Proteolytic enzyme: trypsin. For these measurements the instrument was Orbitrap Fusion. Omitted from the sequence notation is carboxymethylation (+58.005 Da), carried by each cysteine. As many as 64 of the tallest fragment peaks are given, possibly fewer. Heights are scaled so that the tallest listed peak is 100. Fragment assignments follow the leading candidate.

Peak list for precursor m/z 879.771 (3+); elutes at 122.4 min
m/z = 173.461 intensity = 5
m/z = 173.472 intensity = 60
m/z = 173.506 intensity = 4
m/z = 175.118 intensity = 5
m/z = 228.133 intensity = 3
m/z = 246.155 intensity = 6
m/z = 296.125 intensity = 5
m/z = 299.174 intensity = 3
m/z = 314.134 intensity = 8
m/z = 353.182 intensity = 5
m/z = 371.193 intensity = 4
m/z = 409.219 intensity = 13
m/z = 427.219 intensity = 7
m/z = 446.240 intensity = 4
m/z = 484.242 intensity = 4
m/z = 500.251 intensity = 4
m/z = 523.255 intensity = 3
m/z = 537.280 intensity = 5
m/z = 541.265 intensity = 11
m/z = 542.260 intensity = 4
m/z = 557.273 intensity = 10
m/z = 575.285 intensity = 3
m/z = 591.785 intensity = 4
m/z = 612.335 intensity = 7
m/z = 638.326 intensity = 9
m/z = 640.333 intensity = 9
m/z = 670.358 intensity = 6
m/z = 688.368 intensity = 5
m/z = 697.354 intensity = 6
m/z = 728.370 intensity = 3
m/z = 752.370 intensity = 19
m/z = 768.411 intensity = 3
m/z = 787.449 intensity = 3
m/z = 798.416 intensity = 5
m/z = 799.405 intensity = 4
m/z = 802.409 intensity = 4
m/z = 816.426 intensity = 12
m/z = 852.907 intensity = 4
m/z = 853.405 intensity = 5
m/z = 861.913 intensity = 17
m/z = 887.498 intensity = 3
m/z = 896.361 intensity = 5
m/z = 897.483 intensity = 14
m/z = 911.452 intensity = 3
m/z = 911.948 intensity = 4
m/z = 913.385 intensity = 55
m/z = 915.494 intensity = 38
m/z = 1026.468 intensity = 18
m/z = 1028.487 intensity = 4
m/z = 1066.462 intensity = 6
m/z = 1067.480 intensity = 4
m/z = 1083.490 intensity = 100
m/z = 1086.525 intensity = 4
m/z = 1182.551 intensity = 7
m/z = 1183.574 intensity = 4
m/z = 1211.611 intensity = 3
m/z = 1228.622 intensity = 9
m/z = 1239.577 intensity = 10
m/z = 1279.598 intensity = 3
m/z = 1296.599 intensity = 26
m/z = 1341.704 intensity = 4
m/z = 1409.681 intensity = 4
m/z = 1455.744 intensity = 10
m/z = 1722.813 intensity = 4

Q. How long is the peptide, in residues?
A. Peptide length = 25 residues.

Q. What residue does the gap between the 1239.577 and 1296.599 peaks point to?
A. The residue matching the gap of 57.022 is glycine (G), residue mass 57.021.

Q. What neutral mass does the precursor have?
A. 2636.291 Da, found by subtracting 1.00728 from the m/z and multiplying the difference by 3.

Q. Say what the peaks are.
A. {"175.12": "y1", "246.16": "y2", "409.22": "y3", "537.28": "y4", "638.33": "y5", "752.37": "y6", "913.39": "y7", "1026.47": "y8", "1083.49": "y9", "1182.55": "y10", "591.79": "y10^2", "1239.58": "y11", "1296.60": "y12", "1409.68": "y13", "1722.81": "y16", "861.91": "y16^2", "911.45": "y17^2", "371.19": "b4", "575.29": "b6", "688.37": "b7", "816.43": "b8", "915.49": "b9", "1228.62": "b12", "1341.70": "b13", "1455.74": "b15", "896.36": "y7-17", "1066.46": "y9-17", "852.91": "y16-18^2", "853.41": "y16-17^2", "353.18": "b4-18", "500.25": "b5-18", "557.27": "b6-18", "670.36": "b7-18", "798.42": "b8-18", "799.41": "b8-17", "897.48": "b9-18", "887.50": "a9", "228.13": "internal QV", "296.13": "internal PSE-18", "299.17": "internal GLQ", "314.13": "internal PSE", "427.22": "internal PSEL", "446.24": "internal FGLQ", "484.24": "internal PSELG", "541.27": "internal PSELGG", "911.95": "y17^2 iso1"}

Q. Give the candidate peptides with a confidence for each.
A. ELGAFGLQVPSELGGVGLCNTQYAR
Estimated probability: 99%
Other contenders: none found

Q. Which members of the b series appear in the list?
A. b4, b6, b7, b8, b9, b12, b13 and b15.

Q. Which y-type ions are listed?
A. y1, y2, y3, y4, y5, y6, y7, y8, y9, y10, y11, y12, y13, y16 and y17.